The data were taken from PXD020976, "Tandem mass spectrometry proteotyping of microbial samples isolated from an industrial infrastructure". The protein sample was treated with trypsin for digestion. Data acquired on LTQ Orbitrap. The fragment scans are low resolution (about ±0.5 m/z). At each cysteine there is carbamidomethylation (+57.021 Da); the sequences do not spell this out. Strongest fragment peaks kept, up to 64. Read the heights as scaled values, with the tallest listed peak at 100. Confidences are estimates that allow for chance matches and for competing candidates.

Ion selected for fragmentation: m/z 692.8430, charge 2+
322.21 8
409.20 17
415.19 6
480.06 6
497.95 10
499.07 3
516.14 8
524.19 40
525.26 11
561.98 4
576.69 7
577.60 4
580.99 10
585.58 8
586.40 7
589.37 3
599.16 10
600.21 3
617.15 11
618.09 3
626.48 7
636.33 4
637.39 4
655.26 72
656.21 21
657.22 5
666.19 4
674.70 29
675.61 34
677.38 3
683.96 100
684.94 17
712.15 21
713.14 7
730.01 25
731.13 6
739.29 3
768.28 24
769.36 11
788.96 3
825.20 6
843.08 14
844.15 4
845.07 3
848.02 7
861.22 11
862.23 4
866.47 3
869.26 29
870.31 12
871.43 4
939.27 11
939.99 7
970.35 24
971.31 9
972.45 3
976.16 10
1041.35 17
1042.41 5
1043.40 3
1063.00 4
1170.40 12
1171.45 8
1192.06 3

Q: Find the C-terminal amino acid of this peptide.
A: Arginine (R)

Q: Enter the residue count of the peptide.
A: 12 residues long.

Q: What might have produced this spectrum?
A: LTEATTLMDSFR
ID confidence: 99%
Next best: none in contention

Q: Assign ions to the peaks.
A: {"409.20": "y3", "524.19": "y4", "655.26": "y5", "768.28": "y6", "869.26": "y7", "970.35": "y8", "1041.35": "y9", "1170.40": "y10", "636.33": "y11(2+)", "415.19": "b4", "516.14": "b5", "617.15": "b6", "861.22": "b8", "599.16": "b6-18", "683.96": "parent-18(2+)", "525.26": "y4+i", "600.21": "b6-18+i", "618.09": "b6+i", "656.21": "y5+i", "769.36": "y6+i", "862.23": "b8+i", "870.31": "y7+i", "971.31": "y8+i", "1042.41": "y9+i", "1171.45": "y10+i"}

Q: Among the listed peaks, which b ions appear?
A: b4, b5, b6 and b8.

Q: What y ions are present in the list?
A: y3, y4, y5, y6, y7, y8, y9, y10 and y11.